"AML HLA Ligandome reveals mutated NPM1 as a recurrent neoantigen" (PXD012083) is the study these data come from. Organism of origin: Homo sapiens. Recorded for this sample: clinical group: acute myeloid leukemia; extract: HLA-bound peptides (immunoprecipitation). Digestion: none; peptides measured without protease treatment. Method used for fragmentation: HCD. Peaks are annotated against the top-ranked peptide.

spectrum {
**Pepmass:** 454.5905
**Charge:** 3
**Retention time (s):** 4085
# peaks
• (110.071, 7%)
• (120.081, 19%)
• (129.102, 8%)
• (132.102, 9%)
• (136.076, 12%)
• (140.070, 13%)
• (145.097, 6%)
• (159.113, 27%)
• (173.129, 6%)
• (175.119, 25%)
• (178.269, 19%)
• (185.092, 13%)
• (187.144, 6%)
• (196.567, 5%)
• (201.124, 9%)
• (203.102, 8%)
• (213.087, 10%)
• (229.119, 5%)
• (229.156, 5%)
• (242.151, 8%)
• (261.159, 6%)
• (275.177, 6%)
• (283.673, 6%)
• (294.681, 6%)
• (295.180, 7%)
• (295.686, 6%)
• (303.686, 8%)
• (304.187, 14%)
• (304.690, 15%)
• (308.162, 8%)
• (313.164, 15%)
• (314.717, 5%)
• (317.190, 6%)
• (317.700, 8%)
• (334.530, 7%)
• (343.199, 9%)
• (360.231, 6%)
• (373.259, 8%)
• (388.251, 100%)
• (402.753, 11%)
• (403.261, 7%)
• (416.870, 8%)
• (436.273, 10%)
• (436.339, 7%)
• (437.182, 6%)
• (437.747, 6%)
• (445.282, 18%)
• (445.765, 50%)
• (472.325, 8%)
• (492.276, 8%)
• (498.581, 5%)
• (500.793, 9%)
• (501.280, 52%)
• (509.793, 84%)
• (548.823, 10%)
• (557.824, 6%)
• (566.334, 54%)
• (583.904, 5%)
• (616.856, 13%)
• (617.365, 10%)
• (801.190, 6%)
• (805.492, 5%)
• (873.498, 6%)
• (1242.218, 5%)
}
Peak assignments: imm. F = 120.081; y_1 = 175.119; a_2 = 203.102; b_2-H2O = 213.087; int. LQ = 242.151; y_5^2 = 314.717; int. TLQ = 343.199; y_3 = 373.259; y_6^2 = 388.251; y_7^2 = 445.765; y_4 = 472.325; y_8-H2O^2 = 500.793; y_8-NH3^2 = 501.280; y_8^2 = 509.793; y_9-NH3^2 = 557.824; y_9^2 = 566.334; y_10^2 = 616.856; y_7-NH3 = 873.498
Possible peptides:
  ETLQDFRVVVR: high
Elemental formula: C60H100N18O18
Error: +2.5 ppm
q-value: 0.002
From protein: DIS3-like exonuclease 1 (DIS3L, Q8TF46)
Location: 385-395